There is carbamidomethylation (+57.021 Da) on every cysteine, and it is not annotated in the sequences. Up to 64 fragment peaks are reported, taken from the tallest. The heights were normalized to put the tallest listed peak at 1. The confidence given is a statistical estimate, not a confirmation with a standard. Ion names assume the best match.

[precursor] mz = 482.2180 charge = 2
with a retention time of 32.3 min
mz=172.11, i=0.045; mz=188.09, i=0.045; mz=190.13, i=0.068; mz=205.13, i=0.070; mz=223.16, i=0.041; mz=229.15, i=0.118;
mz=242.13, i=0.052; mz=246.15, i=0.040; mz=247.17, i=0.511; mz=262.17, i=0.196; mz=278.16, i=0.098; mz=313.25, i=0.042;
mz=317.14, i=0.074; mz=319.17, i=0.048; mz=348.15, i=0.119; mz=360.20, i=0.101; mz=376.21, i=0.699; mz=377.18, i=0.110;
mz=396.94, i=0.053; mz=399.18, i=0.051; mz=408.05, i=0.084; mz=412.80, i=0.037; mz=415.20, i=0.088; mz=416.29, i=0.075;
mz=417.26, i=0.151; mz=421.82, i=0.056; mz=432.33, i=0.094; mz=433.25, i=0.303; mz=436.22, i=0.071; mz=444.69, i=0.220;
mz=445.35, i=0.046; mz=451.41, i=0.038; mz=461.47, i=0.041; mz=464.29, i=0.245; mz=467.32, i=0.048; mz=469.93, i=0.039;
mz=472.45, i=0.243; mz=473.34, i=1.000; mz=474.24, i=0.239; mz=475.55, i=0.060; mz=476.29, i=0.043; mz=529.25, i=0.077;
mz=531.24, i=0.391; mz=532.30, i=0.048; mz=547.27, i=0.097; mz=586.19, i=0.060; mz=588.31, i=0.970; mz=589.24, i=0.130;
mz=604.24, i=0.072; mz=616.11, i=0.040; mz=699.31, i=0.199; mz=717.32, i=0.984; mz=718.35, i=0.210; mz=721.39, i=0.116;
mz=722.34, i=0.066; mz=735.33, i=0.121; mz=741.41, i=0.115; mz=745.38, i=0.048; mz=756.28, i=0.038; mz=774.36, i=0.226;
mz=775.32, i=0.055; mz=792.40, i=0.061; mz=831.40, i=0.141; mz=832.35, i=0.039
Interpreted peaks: y(3) 190.13; b(4) 229.15; y(4) 247.17; a(5) 348.15; y(5) 360.20; b(5) 376.21; b(5)+i 377.18; y(6)-18 399.18; b(6)-18 415.20; y(6) 417.26; b(6) 433.25; precursor-18^2 473.34; y(7) 474.24; b(8)-18 529.25; y(8) 531.24; y(8)+i 532.30; b(8) 547.27; b(9)-18 586.19; y(9) 588.31; y(9)+i 589.24; b(9) 604.24; b(10)-18 699.31; b(10) 717.32; b(10)+i 718.35; y(10) 735.33; b(11)-18 756.28; b(11) 774.36; b(11)+i 775.32; y(11) 792.40; b(12) 831.40; b(12)+i 832.35
Peptide matches: {"GGGGFGGGGIGGGG": "confident"}
PTMs: none
Error: +0.9 ppm
Cleavages seen: 10 of 13
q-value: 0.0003
Protein: Keratin, type II cytoskeletal 1 (KRT1, P04264)
Residues: 105-118
Observed mass: 962.421 Da
Termini: one end was not made by the enzyme

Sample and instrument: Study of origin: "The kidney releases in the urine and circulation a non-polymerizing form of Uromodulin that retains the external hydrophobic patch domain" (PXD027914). Species sampled: Homo sapiens. Recorded for this sample: method: Orbitrap Fusion Lumos, chymotrypsin digest, CID. Proteins were subjected to digestion with chymotrypsin. The experiment used CID for fragmentation. Expect fragment mass errors of up to 0.5 m/z.